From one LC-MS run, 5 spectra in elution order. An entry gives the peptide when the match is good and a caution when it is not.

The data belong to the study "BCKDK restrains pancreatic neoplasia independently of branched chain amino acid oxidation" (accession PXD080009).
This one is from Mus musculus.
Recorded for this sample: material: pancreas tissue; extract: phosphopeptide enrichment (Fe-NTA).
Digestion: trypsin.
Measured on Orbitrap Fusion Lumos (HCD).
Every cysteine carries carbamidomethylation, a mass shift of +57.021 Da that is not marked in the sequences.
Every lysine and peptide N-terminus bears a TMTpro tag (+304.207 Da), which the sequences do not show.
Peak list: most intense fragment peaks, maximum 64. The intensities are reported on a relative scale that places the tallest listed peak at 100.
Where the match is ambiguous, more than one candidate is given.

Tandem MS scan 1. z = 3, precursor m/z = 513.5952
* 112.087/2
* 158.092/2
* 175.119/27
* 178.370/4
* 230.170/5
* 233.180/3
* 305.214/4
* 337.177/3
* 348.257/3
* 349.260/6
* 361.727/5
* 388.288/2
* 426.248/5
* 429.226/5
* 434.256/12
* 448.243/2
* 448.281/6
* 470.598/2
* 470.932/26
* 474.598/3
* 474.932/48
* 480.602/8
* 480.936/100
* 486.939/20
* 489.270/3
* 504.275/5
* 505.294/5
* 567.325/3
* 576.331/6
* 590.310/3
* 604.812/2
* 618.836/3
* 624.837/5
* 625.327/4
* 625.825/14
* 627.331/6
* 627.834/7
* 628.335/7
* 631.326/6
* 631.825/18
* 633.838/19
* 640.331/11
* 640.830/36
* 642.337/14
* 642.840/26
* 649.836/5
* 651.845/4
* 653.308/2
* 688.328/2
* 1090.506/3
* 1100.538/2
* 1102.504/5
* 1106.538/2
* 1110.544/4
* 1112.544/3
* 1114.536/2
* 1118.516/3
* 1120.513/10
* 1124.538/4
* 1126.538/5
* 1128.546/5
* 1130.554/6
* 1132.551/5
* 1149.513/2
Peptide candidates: {"ESS(+79.97)EKDR": "tentative", "ES(+79.97)SEKDR": "tentative"}
The fragments leave the site open.
Neutral mass: 1537.764 Da
Peak annotations, taking the likeliest candidate:
* 112.087/2 = Imm-R-NH3
* 158.092/2 = y1-NH3+
* 175.119/27 = y1+
* 178.370/4 = ?
* 230.170/5 = ?
* 233.180/3 = ?
* 305.214/4 = intact tag
* 337.177/3 = ?
* 348.257/3 = ?
* 349.260/6 = ?
* 361.727/5 = y3++
* 388.288/2 = ?
* 426.248/5 = y4++
* 429.226/5 = ?
* 434.256/12 = b1+
* 448.243/2 = ?
* 448.281/6 = ?
* 470.598/2 = ?
* 470.932/26 = ?
* 474.598/3 = ?
* 474.932/48 = ?
* 480.602/8 = ?
* 480.936/100 = p-H3PO4+++
* 486.939/20 = ?
* 489.270/3 = ?
* 504.275/5 = y6-H3PO4++
* 505.294/5 = ?
* 567.325/3 = ?
* 576.331/6 = b5-H3PO4++
* 590.310/3 = b3-H3PO4+
* 604.812/2 = ?
* 618.836/3 = ?
* 624.837/5 = ?
* 625.327/4 = ?
* 625.825/14 = ?
* 627.331/6 = ?
* 627.834/7 = ?
* 628.335/7 = ?
* 631.326/6 = ?
* 631.825/18 = ?
* 633.838/19 = b6-H3PO4++
* 640.331/11 = ?
* 640.830/36 = ?
* 642.337/14 = ?
* 642.840/26 = ?
* 649.836/5 = ?
* 651.845/4 = ?
* 653.308/2 = ?
* 688.328/2 = ?
* 1090.506/3 = ?
* 1100.538/2 = ?
* 1102.504/5 = ?
* 1106.538/2 = ?
* 1110.544/4 = ?
* 1112.544/3 = ?
* 1114.536/2 = ?
* 1118.516/3 = ?
* 1120.513/10 = ?
* 1124.538/4 = ?
* 1126.538/5 = ?
* 1128.546/5 = ?
* 1130.554/6 = ?
* 1132.551/5 = ?
* 1149.513/2 = ?

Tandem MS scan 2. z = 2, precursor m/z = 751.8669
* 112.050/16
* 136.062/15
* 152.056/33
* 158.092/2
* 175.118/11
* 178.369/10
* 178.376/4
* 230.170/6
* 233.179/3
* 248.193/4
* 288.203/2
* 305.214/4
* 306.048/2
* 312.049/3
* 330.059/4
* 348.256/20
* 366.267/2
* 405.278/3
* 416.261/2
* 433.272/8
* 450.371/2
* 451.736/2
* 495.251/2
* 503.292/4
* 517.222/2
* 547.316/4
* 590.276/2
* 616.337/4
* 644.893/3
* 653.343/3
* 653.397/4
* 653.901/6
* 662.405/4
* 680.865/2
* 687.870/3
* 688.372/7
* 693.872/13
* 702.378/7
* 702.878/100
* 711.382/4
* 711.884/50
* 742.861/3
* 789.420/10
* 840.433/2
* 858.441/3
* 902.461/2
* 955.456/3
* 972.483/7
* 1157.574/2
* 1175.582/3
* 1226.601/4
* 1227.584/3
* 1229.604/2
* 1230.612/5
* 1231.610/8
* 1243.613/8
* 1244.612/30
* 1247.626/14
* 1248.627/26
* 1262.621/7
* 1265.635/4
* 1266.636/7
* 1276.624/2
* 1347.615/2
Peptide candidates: {"QNS(+79.97)TGQSQIR": "confident"}
Bond coverage: 8 of 9
Neutral mass: 1501.719 Da
Peak annotations:
* 112.050/16 = ?
* 136.062/15 = ?
* 152.056/33 = ?
* 158.092/2 = y1-NH3+
* 175.118/11 = y1+
* 178.369/10 = ?
* 178.376/4 = ?
* 230.170/6 = ?
* 233.179/3 = ?
* 248.193/4 = ?
* 288.203/2 = y2+
* 305.214/4 = intact tag
* 306.048/2 = ?
* 312.049/3 = ?
* 330.059/4 = ?
* 348.256/20 = ?
* 366.267/2 = ?
* 405.278/3 = a1+
* 416.261/2 = y3+
* 433.272/8 = b1+
* 450.371/2 = ?
* 451.736/2 = ?
* 495.251/2 = ?
* 503.292/4 = y4+
* 517.222/2 = ?
* 547.316/4 = b2+
* 590.276/2 = ?
* 616.337/4 = b3-H3PO4+
* 644.893/3 = ?
* 653.343/3 = ?
* 653.397/4 = ?
* 653.901/6 = ?
* 662.405/4 = ?
* 680.865/2 = ?
* 687.870/3 = ?
* 688.372/7 = y6+
* 693.872/13 = ?
* 702.378/7 = ?
* 702.878/100 = p-H3PO4++
* 711.382/4 = ?
* 711.884/50 = ?
* 742.861/3 = p-H2O++
* 789.420/10 = y7+
* 840.433/2 = ?
* 858.441/3 = y8-H3PO4+
* 902.461/2 = b6-H3PO4+
* 955.456/3 = ?
* 972.483/7 = y9-H3PO4+
* 1157.574/2 = ?
* 1175.582/3 = ?
* 1226.601/4 = ?
* 1227.584/3 = ?
* 1229.604/2 = ?
* 1230.612/5 = ?
* 1231.610/8 = ?
* 1243.613/8 = ?
* 1244.612/30 = ?
* 1247.626/14 = ?
* 1248.627/26 = ?
* 1262.621/7 = ?
* 1265.635/4 = ?
* 1266.636/7 = ?
* 1276.624/2 = ?
* 1347.615/2 = ?

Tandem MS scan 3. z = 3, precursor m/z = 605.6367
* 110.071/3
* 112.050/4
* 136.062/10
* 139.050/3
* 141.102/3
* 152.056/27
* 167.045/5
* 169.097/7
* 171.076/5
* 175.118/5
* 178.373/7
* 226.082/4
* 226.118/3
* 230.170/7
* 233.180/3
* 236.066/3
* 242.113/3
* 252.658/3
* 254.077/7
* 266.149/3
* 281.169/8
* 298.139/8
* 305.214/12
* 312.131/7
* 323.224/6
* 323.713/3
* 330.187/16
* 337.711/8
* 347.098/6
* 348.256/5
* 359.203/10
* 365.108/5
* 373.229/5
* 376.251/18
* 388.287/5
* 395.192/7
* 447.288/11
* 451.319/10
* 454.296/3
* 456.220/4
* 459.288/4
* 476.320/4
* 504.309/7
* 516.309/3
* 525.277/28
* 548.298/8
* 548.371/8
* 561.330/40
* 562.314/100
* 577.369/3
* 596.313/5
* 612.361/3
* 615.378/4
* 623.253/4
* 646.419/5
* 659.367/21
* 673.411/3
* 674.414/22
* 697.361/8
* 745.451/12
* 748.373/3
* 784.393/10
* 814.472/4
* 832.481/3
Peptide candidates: {"AQGLASTSTAPS(+79.97)PSR": "confident"}
Bond coverage: 9 of 14
Neutral mass: 1813.888 Da
Peak annotations:
* 110.071/3 = ?
* 112.050/4 = ?
* 136.062/10 = ?
* 139.050/3 = ?
* 141.102/3 = ?
* 152.056/27 = ?
* 167.045/5 = ?
* 169.097/7 = ?
* 171.076/5 = ?
* 175.118/5 = y1+
* 178.373/7 = ?
* 226.082/4 = ?
* 226.118/3 = ?
* 230.170/7 = ?
* 233.180/3 = ?
* 236.066/3 = ?
* 242.113/3 = ?
* 252.658/3 = ?
* 254.077/7 = ?
* 266.149/3 = ?
* 281.169/8 = ?
* 298.139/8 = ?
* 305.214/12 = intact tag
* 312.131/7 = y5++
* 323.224/6 = ?
* 323.713/3 = ?
* 330.187/16 = ?
* 337.711/8 = ?
* 347.098/6 = ?
* 348.256/5 = a1+
* 359.203/10 = y3+
* 365.108/5 = ?
* 373.229/5 = ?
* 376.251/18 = b1+
* 388.287/5 = ?
* 395.192/7 = ?
* 447.288/11 = ?
* 451.319/10 = ?
* 454.296/3 = ?
* 456.220/4 = ?
* 459.288/4 = ?
* 476.320/4 = ?
* 504.309/7 = b2+
* 516.309/3 = ?
* 525.277/28 = y5-H3PO4+
* 548.298/8 = ?
* 548.371/8 = ?
* 561.330/40 = b3+
* 562.314/100 = ?
* 577.369/3 = ?
* 596.313/5 = y6-H3PO4+
* 612.361/3 = ?
* 615.378/4 = ?
* 623.253/4 = y5+
* 646.419/5 = a4+
* 659.367/21 = ?
* 673.411/3 = ?
* 674.414/22 = b4+
* 697.361/8 = y7-H3PO4+
* 745.451/12 = b5+
* 748.373/3 = ?
* 784.393/10 = y8-H3PO4+
* 814.472/4 = b6-H2O+
* 832.481/3 = b6+

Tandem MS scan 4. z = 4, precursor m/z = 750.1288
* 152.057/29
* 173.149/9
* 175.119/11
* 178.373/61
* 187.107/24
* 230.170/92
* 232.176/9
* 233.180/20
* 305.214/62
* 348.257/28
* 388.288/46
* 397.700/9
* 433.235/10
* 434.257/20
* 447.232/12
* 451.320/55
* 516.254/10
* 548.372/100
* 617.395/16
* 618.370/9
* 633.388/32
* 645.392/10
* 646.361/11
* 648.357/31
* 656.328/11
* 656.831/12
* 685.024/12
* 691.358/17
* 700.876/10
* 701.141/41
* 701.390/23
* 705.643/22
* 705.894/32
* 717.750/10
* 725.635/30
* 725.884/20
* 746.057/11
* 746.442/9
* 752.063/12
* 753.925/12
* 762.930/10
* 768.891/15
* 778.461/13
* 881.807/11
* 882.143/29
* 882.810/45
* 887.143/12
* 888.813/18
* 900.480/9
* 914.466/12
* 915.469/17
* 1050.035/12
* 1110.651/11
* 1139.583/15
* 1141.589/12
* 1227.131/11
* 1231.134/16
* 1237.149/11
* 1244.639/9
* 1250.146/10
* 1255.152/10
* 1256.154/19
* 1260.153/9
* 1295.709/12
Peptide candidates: {"EQEKGDGS(+79.97)DSKES(+79.97)PK": "fairly confident"}
Bond coverage: 5 of 14
Neutral mass: 2996.486 Da
Peak annotations:
* 152.057/29 = ?
* 173.149/9 = ?
* 175.119/11 = ?
* 178.373/61 = ?
* 187.107/24 = ?
* 230.170/92 = ?
* 232.176/9 = ?
* 233.180/20 = ?
* 305.214/62 = intact tag
* 348.257/28 = ?
* 388.288/46 = ?
* 397.700/9 = ?
* 433.235/10 = ?
* 434.257/20 = b1+
* 447.232/12 = ?
* 451.320/55 = y1+
* 516.254/10 = ?
* 548.372/100 = y2+
* 617.395/16 = y3-H3PO4+
* 618.370/9 = ?
* 633.388/32 = y6-H3PO4++
* 645.392/10 = ?
* 646.361/11 = ?
* 648.357/31 = b6++
* 656.328/11 = ?
* 656.831/12 = ?
* 685.024/12 = ?
* 691.358/17 = b3+
* 700.876/10 = ?
* 701.141/41 = ?
* 701.390/23 = ?
* 705.643/22 = ?
* 705.894/32 = ?
* 717.750/10 = ?
* 725.635/30 = p-H3PO4++++
* 725.884/20 = p-H3PO4++++ M+1
* 746.057/11 = ?
* 746.442/9 = y4-H3PO4+
* 752.063/12 = ?
* 753.925/12 = ?
* 762.930/10 = ?
* 768.891/15 = b9-H3PO4++
* 778.461/13 = ?
* 881.807/11 = ?
* 882.143/29 = ?
* 882.810/45 = ?
* 887.143/12 = ?
* 888.813/18 = ?
* 900.480/9 = ?
* 914.466/12 = ?
* 915.469/17 = ?
* 1050.035/12 = ?
* 1110.651/11 = ?
* 1139.583/15 = ?
* 1141.589/12 = ?
* 1227.131/11 = ?
* 1231.134/16 = ?
* 1237.149/11 = ?
* 1244.639/9 = ?
* 1250.146/10 = ?
* 1255.152/10 = ?
* 1256.154/19 = ?
* 1260.153/9 = ?
* 1295.709/12 = b6+

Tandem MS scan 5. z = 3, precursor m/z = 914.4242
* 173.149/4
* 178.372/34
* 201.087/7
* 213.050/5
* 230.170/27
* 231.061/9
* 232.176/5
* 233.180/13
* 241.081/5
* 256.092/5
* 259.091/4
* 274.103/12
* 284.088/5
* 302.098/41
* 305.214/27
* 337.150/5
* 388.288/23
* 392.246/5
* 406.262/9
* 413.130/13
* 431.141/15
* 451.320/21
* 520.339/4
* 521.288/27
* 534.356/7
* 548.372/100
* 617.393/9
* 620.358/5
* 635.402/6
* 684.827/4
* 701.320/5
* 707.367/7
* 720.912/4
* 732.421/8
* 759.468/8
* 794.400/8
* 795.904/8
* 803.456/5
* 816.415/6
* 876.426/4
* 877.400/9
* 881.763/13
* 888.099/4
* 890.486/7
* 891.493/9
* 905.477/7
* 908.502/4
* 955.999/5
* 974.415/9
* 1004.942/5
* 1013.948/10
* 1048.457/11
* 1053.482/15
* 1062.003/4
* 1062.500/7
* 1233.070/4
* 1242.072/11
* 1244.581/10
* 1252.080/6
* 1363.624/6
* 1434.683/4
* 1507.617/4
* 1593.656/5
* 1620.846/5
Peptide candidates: {"TDWSSGDASRPSSDSADS(+79.97)PK": "fairly confident", "TDWSSGDASRPSSDS(+79.97)ADSPK": "doubtful"}
The fragments leave the site open.
Bond coverage: 9 of 19
Neutral mass: 2740.251 Da
Peak annotations, taking the likeliest candidate:
* 173.149/4 = ?
* 178.372/34 = ?
* 201.087/7 = ?
* 213.050/5 = ?
* 230.170/27 = ?
* 231.061/9 = ?
* 232.176/5 = ?
* 233.180/13 = ?
* 241.081/5 = ?
* 256.092/5 = DAS-H2O internal
* 259.091/4 = ?
* 274.103/12 = DAS internal
* 284.088/5 = ?
* 302.098/41 = ?
* 305.214/27 = intact tag
* 337.150/5 = ?
* 388.288/23 = ?
* 392.246/5 = ?
* 406.262/9 = b1+
* 413.130/13 = ?
* 431.141/15 = ?
* 451.320/21 = y1+
* 520.339/4 = ?
* 521.288/27 = b2+
* 534.356/7 = ?
* 548.372/100 = y2+
* 617.393/9 = y3-H3PO4+
* 620.358/5 = ?
* 635.402/6 = ?
* 684.827/4 = ?
* 701.320/5 = ?
* 707.367/7 = b3+
* 720.912/4 = ?
* 732.421/8 = y4-H3PO4+
* 759.468/8 = ?
* 794.400/8 = b4+
* 795.904/8 = y13-H3PO4++
* 803.456/5 = y5-H3PO4+
* 816.415/6 = ?
* 876.426/4 = ?
* 877.400/9 = b14++
* 881.763/13 = p-H3PO4+++
* 888.099/4 = ?
* 890.486/7 = y6-H3PO4+
* 891.493/9 = ?
* 905.477/7 = ?
* 908.502/4 = ?
* 955.999/5 = ?
* 974.415/9 = ?
* 1004.942/5 = b17-H2O++
* 1013.948/10 = b17++
* 1048.457/11 = b18-H3PO4++
* 1053.482/15 = b7+
* 1062.003/4 = y18-H3PO4++
* 1062.500/7 = y18-H3PO4++ M+1
* 1233.070/4 = ?
* 1242.072/11 = ?
* 1244.581/10 = ?
* 1252.080/6 = ?
* 1363.624/6 = ?
* 1434.683/4 = ?
* 1507.617/4 = ?
* 1593.656/5 = ?
* 1620.846/5 = ?